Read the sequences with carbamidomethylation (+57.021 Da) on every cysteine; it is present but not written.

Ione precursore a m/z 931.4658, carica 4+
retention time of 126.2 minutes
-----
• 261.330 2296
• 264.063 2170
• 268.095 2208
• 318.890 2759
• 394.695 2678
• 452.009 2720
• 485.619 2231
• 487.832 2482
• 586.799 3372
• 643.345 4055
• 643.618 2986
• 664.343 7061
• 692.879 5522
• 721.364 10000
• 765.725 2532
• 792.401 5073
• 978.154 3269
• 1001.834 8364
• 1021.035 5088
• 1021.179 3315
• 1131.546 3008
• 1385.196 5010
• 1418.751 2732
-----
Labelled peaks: y6 664.343 | y7 +G 721.364 | y8 +A 792.401 | b11++ 586.799 | b12++ +I 643.345 | b13++ +V 692.879 | b20++ 1021.035
Proposed peptide: LTGDYLHTSAIIVGDGQVLSAVNDVNDYAGPATGYR
Reliability: 60%
Other candidates: other, 40%
Measured neutral mass: 3721.834 Da

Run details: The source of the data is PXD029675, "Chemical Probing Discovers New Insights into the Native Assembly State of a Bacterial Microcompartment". This one is from Salmonella enterica subsp. enterica serovar Typhimurium str. LT2. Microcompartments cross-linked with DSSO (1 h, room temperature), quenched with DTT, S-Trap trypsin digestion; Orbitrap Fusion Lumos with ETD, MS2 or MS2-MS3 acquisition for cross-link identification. Recorded for this sample: strain: LT2; treatment: DSSO cross-linker. enzyme=trypsin. Instrument: Orbitrap Fusion Lumos (fragmentation by CID).